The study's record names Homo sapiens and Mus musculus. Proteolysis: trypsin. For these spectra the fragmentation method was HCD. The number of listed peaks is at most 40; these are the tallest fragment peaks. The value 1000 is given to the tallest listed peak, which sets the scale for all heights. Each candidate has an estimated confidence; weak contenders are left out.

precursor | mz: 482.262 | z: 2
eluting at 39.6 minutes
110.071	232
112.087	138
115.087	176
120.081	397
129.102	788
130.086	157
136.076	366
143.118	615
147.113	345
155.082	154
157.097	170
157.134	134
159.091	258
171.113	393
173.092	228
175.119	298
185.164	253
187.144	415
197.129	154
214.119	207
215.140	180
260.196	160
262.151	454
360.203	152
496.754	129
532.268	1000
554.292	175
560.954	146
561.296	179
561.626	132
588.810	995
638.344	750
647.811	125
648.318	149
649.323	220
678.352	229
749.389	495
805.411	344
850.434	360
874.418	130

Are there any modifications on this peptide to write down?
Modifications to report: none.

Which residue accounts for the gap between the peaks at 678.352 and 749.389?
Delta = 71.037; match: alanine (A) (residue mass 71.037).

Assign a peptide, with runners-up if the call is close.
ITASLCDLK
How sure: secure, 99%

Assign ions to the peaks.
y1 147.11
y2 260.20
y6 678.35
y7 749.39
y8 850.43
b2 215.14
y1-H2O 129.10
y1-NH3 130.09
b2-H2O 197.13
a2 187.14

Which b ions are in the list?
b2.